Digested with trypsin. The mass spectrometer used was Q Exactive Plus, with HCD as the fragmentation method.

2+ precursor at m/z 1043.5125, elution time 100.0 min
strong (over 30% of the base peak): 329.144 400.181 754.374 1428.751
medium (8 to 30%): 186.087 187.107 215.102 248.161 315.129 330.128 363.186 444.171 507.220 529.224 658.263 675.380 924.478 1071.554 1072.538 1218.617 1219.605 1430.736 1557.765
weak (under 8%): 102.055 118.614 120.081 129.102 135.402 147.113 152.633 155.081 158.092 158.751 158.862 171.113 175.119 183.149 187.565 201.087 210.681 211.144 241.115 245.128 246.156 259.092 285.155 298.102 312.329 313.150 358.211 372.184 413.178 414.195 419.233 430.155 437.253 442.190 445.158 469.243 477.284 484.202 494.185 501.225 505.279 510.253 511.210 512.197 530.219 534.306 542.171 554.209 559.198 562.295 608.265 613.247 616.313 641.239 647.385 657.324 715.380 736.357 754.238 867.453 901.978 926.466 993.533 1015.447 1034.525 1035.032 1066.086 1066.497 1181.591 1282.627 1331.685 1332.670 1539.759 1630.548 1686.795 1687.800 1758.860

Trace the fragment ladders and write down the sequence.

Taking the precursor at m/z 1043.5125 with its charge of 2+, we get a neutral mass of 2085.010 Da.

Here is the y series, read from the C-terminus and starting from water plus a proton (19.018):
y1 147.113: +128.095 = K
y2 248.161: +101.048 = T
y3 363.186: +115.025 = D
y4 510.253: +147.067 = F
y5 657.324: +147.071 = F
y6 754.374: +97.050 = P
y7 867.453: +113.079 = L/I
y8 924.478: +57.025 = G
y9 1071.554: +147.076 = F
y10 1218.617: +147.063 = F
y11 1331.685: +113.068 = L/I
y12 1428.751: +97.066 = P
How far from the last y ion to MH+? 657.27 = an unassigned stretch

The b ions, taken from the N-terminus, build up from a proton (1.007):
b2 215.102: +214.095 = a gap consistent with D + V
b3 329.144: +114.042 = N
b4 400.181: +71.037 = A
b5 529.224: +129.043 = E
b6 658.263: +129.039 = E

Partial sequence: <214.095>NAEEPLFFGLPFFDTK. Mass does not tell L from I, so L stands for either.

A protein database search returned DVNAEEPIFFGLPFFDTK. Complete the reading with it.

Gap 214.095 -> DV (214.095)
The peptide's calculated mass is 2085.010 Da.

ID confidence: confident
Peak assignments: imm E at 102.06, imm F at 120.08, y1-18 at 129.10, y1 at 147.11, int(NA-28) at 158.09, int(GL) at 171.11, int(PI-28) at 183.15, int(NA) at 186.09, a2 at 187.11, int(AE) at 201.09, int(PI) at 211.14, b2 at 215.10, int(PF) at 245.13, y2 at 248.16, int(EE) at 259.09, int(VNA) at 285.16, int(NAE) at 315.13, b3 at 329.14, int(AEE) at 330.13, int(PIF) at 358.21, y3 at 363.19, a4 at 372.18, b4 at 400.18, int(VNAE) at 414.20, int(NAEE) at 444.17, a5 at 501.23, int(PIFF) at 505.28, int(PFFD) at 507.22, y4 at 510.25, b5-18 at 511.21, b5-17 at 512.20, b5 at 529.22, b6-17 at 641.24, y5 at 657.32, b6 at 658.26, int(PIFFGL) at 675.38, y6-18 at 736.36, y6 at 754.37, y7 at 867.45, y8 at 924.48, y9 at 1071.55, y10 at 1218.62, y11 at 1331.69, y12 at 1428.75